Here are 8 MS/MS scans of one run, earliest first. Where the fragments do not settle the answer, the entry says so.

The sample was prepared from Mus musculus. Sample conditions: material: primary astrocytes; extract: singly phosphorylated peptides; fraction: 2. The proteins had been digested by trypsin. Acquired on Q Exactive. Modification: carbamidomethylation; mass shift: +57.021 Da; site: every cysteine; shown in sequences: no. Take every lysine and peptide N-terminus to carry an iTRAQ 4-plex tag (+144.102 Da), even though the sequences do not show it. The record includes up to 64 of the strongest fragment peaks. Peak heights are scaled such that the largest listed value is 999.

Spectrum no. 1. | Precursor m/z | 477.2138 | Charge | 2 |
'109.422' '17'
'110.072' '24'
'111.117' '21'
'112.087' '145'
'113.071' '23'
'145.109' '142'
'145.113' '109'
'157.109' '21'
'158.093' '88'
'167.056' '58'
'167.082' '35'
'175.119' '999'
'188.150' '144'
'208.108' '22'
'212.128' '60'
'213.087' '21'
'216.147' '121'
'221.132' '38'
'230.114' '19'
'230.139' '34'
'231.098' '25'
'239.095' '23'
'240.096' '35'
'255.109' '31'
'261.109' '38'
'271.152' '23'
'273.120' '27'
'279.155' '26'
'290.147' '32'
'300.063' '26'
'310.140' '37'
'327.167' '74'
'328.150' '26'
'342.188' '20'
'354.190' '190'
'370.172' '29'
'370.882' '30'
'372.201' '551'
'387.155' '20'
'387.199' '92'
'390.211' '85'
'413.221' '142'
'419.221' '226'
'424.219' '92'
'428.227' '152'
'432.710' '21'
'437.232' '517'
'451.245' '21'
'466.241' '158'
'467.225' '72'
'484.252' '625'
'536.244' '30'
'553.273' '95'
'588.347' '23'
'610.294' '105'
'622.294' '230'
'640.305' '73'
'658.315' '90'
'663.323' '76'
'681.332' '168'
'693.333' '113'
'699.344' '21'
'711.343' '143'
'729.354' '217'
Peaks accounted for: 175.12 y1 +R, 290.15 y2 +D, 387.20 y3 +P, 484.25 y4 +P, 216.15 b1 +A, 157.11 y1-18, 158.09 y1-17, 273.12 y2-17, 370.17 y3-17, 466.24 y4-18, 467.23 y4-17, 553.27 y5-98, 640.31 y6-98, 372.20 b3-98, 681.33 b6-98, 188.15 a1, 428.23 prec-98^2+, 213.09 PD internal, 310.14 PPD internal, 112.09 immonium R-17, 145.11 intact tag
Proposed peptide: ASS[+79.9663]PPDR, 0.98
Theoretical neutral mass: 952.4137 Da
Protein: Arginine and glutamate-rich protein 1 (Arglu1, Q3UL36)

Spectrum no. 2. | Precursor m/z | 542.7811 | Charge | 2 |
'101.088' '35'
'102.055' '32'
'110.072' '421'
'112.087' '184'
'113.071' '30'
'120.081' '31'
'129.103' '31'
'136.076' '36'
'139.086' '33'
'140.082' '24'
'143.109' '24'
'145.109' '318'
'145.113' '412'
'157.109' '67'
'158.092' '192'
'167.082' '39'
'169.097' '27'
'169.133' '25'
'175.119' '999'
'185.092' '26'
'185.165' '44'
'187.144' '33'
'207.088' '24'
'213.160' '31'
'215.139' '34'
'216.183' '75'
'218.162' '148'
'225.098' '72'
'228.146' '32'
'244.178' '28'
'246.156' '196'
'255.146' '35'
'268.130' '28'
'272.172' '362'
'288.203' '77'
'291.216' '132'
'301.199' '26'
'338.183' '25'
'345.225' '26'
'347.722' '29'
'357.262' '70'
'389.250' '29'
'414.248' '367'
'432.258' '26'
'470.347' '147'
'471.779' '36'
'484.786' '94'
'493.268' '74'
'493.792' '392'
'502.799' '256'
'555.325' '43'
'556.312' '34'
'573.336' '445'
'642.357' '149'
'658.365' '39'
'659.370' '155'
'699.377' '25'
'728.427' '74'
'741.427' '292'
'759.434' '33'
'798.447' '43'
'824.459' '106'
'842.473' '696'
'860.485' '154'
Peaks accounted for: 175.12 y1 +R, 288.20 y2 +I, 389.25 y3 +T, 573.34 y5 +PS, 246.16 b1 +T, 345.23 b2 +V, 157.11 y1-18, 158.09 y1-17, 555.33 y5-18, 556.31 y5-17, 642.36 y6-98, 741.43 y7-98, 414.25 b3-98, 699.38 b6-98, 218.16 a1, 493.79 prec-98^2+, 167.08 PS-18 internal, 185.09 PS internal, 187.14 TI-28 internal, 215.14 TI internal, 112.09 immonium R-17, 145.11 intact tag
Proposed peptide: TVS[+79.9663]PSTIR, 0.99
Theoretical neutral mass: 1083.5447 Da
Protein: Deubiquitinating protein VCPIP1 (Vcpip1, Q8CDG3)

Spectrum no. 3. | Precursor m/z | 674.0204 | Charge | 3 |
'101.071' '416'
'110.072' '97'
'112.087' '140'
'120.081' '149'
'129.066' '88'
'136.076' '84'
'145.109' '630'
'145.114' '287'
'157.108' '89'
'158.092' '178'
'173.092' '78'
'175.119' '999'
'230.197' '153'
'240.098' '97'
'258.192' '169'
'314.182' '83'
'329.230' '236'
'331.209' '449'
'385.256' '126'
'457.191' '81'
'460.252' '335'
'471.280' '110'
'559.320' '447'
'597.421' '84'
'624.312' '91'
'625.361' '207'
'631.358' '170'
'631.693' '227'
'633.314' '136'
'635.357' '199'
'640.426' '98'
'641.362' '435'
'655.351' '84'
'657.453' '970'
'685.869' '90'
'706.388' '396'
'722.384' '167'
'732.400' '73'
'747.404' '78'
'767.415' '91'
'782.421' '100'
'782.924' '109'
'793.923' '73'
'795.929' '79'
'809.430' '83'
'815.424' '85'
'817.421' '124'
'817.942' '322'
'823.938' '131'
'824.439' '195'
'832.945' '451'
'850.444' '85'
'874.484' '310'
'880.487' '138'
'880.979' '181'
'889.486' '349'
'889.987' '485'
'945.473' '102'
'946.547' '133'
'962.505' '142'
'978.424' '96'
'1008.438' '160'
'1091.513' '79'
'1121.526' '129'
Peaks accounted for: 175.12 y1 +R, 385.26 y3 +PI, 657.45 y4 +K, 329.23 y4^2+, 946.55 y7 +SSD, 625.36 y9^2+ +FR, 258.19 b1 +I, 157.11 y1-18, 158.09 y1-17, 640.43 y4-17, 782.42 y13-98^2+, 832.95 y14-98^2+, 633.31 b11-98^2+, 817.94 b13-98^2+, 874.48 b14-98^2+, 230.20 a1, 641.36 prec-98^3+, 112.09 immonium R-17, 120.08 immonium F, 145.11 intact tag, 782.92 y13-98^2+ 13C
Proposed peptide: ITAS[+79.9663]SSFRSSDKPIR, 0.35; or ITASSS[+79.9663]FRSSDKPIR, 0.30; or ITASS[+79.9663]SFRSSDKPIR, 0.20; or IT[+79.9663]ASSSFRSSDKPIR, 0.05
Protein: Endophilin-A2 (Sh3gl1, Q62419)

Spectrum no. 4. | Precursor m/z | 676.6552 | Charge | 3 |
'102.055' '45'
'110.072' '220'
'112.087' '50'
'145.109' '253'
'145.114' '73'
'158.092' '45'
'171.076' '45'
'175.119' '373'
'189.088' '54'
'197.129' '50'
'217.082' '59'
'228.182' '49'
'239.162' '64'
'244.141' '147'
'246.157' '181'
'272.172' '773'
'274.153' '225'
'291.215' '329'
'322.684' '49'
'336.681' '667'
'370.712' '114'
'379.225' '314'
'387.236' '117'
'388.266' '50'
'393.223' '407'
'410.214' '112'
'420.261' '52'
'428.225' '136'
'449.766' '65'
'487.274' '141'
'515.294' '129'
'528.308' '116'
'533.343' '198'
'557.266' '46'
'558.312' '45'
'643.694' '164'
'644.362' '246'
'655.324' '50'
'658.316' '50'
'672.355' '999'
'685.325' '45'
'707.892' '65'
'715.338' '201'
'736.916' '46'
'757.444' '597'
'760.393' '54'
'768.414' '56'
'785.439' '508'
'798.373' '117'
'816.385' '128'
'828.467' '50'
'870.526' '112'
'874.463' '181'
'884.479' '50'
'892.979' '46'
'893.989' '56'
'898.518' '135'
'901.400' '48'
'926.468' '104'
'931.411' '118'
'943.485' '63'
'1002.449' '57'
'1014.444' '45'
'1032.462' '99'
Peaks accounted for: 175.12 y1 +R, 272.17 y2 +P, 487.27 b3 +RAD, 244.14 b3^2+, 558.31 b4 +A, 672.36 b5 +N, 336.68 b5^2+, 785.44 b6 +L, 393.22 b6^2+, 898.52 b7 +L, 449.77 b7^2+, 158.09 y1-17, 428.23 y4-98, 557.27 y5-98, 658.32 y6-98, 715.34 y7-98, 816.39 y8-98, 931.41 y9-98, 1032.46 y10-98, 655.32 b5-17, 768.41 b6-17, 644.36 a5, 757.44 a6, 870.53 a7, 189.09 TD-28 internal, 217.08 TD internal, 102.06 immonium E, 112.09 immonium R-17, 145.11 intact tag
Proposed peptide: RADANLLTDTGTESS[+79.9663]PR, 0.90; or RADANLLTDTGTES[+79.9663]SPR, 0.10
Theoretical neutral mass: 2026.9443 Da
Protein: Exosome complex component RRP46 (Exosc5, Q9CRA8)

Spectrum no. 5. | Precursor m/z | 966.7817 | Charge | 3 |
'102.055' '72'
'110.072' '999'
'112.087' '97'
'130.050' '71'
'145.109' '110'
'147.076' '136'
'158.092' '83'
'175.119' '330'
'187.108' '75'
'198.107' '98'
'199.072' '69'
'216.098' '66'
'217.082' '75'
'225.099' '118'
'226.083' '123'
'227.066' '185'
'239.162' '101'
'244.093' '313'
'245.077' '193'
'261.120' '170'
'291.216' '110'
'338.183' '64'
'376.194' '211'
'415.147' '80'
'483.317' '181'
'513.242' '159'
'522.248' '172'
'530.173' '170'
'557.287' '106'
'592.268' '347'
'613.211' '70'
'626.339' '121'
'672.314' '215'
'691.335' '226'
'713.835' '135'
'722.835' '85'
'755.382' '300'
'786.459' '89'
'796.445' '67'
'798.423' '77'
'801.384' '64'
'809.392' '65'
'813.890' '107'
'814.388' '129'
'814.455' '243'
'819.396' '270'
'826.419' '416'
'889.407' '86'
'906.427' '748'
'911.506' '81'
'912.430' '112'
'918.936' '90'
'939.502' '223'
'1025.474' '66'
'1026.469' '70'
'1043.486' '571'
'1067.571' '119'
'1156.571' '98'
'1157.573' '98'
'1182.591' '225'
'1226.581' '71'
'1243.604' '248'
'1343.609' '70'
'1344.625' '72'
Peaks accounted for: 175.12 y1 +R, 376.19 y3 +SN, 592.27 y5 +SE, 691.34 y6 +V, 819.40 y7 +Q, 906.43 y8 +S, 1043.49 y9 +H, 522.25 y9^2+, 1156.57 y10 +L, 1243.60 y11 +S, 912.43 b6, 158.09 y1-17, 801.38 y7-18, 889.41 y8-17, 1025.47 y9-18, 1026.47 y9-17, 513.24 y9-18^2+, 1226.58 y11-17, 483.32 b3-98, 814.46 b6-98, 911.51 b7-98, 557.29 b9-98^2+, 1343.61 b11-98, 672.31 b11-98^2+, 722.84 b12-98^2+, 187.11 VS internal, 199.07 DT-18 internal, 216.10 SQ internal, 217.08 DT internal, 225.10 HS internal, 338.18 SLH internal, 415.15 PSDD internal, 530.17 PSDDD internal, 102.06 immonium E, 110.07 immonium H, 112.09 immonium R-17, 145.11 intact tag, 1157.57 y10 13C
Proposed peptide: RLS[+79.9663]TTEPSDDDTISLHSQVSESNR, 0.65; or RLST[+79.9663]TEPSDDDTISLHSQVSESNR, 0.20; or RLSTT[+79.9663]EPSDDDTISLHSQVSESNR, 0.10
Protein: Leucine-rich repeat and calponin homology domain-containing protein 2 (Lrch2, Q3UMG5)

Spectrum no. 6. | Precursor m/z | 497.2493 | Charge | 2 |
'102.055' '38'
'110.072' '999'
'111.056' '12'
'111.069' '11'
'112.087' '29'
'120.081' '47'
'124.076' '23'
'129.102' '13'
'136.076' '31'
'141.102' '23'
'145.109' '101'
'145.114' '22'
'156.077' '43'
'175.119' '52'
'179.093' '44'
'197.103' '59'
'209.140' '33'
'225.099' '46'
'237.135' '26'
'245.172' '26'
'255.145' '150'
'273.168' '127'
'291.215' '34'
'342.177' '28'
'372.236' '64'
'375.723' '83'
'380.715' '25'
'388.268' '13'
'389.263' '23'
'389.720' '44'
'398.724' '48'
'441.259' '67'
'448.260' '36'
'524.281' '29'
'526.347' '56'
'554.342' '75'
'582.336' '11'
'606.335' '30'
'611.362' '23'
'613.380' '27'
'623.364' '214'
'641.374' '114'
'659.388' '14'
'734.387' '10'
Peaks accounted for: 255.15 y2 +HV, 342.18 y3 +S, 273.17 b1 +Q, 372.24 b2 +V, 237.14 y2-18, 524.28 y5-98, 441.26 b3-98, 554.34 b4-98, 641.37 b5-98, 389.72 b6-98^2+, 245.17 a1, 448.26 prec-98^2+, 197.10 SH-28 internal, 225.10 SH internal, 110.07 immonium H, 145.11 intact tag
Proposed peptide: QVS[+79.9663]LSHV, 0.98
Theoretical neutral mass: 992.4814 Da
Protein: Frizzled-5 (Fzd5, Q9EQD0)

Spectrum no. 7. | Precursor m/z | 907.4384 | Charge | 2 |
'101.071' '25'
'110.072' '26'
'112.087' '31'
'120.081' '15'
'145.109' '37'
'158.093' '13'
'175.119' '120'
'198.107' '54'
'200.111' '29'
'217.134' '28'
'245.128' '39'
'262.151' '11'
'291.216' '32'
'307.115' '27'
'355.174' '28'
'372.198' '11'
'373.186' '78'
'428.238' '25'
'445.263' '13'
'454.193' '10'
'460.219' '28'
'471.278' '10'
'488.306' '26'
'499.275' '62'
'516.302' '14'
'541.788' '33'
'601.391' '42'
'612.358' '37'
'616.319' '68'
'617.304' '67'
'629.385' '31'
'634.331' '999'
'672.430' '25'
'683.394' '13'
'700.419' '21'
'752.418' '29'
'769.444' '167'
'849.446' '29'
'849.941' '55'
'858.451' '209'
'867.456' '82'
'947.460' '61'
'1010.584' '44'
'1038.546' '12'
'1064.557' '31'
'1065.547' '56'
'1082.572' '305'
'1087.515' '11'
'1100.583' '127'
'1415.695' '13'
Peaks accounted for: 175.12 y1 +R, 262.15 y2 +S, 634.33 y5 +PFQ, 947.46 y8 +PTD, 445.26 b3 +RSG, 516.30 b4 +A, 629.39 b5 +L, 700.42 b6 +A, 158.09 y1-17, 372.20 y3-18, 373.19 y3-17, 616.32 y5-18, 617.30 y5-17, 1087.52 y10-98, 1415.70 y14-98, 428.24 b3-17, 499.28 b4-17, 612.36 b5-17, 683.39 b6-17, 769.44 b7-98, 1082.57 b10-98, 541.79 b10-98^2+, 488.31 a4, 601.39 a5, 672.43 a6, 858.45 prec-98^2+, 217.13 PF-28 internal, 245.13 PF internal, 460.22 PFQS internal, 101.07 immonium Q, 112.09 immonium R-17, 120.08 immonium F, 145.11 intact tag
Proposed peptide: RSGALAS[+79.9663]PTDPFQSR, 0.99
Theoretical neutral mass: 1812.8642 Da
Protein: E3 ubiquitin-protein ligase TRIM47 (Trim47, Q8C0E3)

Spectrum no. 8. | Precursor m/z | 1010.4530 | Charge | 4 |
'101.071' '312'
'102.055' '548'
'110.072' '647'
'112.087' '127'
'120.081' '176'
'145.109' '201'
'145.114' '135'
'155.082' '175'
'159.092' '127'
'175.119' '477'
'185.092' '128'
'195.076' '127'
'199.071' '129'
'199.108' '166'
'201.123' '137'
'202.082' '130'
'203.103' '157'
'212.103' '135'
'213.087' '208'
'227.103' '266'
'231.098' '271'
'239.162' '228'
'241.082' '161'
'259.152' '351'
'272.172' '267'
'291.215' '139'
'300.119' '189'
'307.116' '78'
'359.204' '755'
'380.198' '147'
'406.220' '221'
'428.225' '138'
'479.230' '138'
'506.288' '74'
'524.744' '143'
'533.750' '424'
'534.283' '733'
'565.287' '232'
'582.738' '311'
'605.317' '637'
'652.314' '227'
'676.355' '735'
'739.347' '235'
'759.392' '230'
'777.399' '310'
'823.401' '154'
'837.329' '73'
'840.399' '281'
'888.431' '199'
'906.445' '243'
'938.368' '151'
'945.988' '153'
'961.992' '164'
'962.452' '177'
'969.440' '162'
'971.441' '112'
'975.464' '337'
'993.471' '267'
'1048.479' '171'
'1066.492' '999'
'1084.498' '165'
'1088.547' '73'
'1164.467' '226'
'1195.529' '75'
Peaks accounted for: 175.12 y1 +R, 359.20 y3 +PS, 837.33 y7, 938.37 y8 +T, 1164.47 y10 +PE, 582.74 y10^2+, 259.15 b1 +N, 406.22 b2 +F, 534.28 b3 +Q, 605.32 b4 +A, 676.36 b5 +A, 777.40 b6 +T, 906.45 b7 +E, 993.47 b8 +S, 428.23 y4-98, 565.29 y5-98, 652.31 y6-98, 739.35 y7-98, 840.40 y8-98, 969.44 y9-98, 1066.49 y10-98, 533.75 y10-98^2+, 1195.53 y11-98, 759.39 b6-18, 888.43 b7-18, 975.46 b8-18, 1088.55 b9-18, 506.29 a3, 185.09 PS internal, 199.11 EP-28 internal, 201.12 SI internal, 202.08 SN internal, 203.10 TE-28 internal, 213.09 TE-18 internal, 227.10 EP internal, 231.10 TE internal, 101.07 immonium Q, 102.06 immonium E, 110.07 immonium H, 112.09 immonium R-17, 120.08 immonium F, 145.11 intact tag
Proposed peptide: NFQAATESISNSENIHNGSLEQTEEPETSSHS[+79.9663]PSR, 0.98
Theoretical neutral mass: 4037.7634 Da
Protein: Protein FAM193A (Fam193a, Q8CGI1)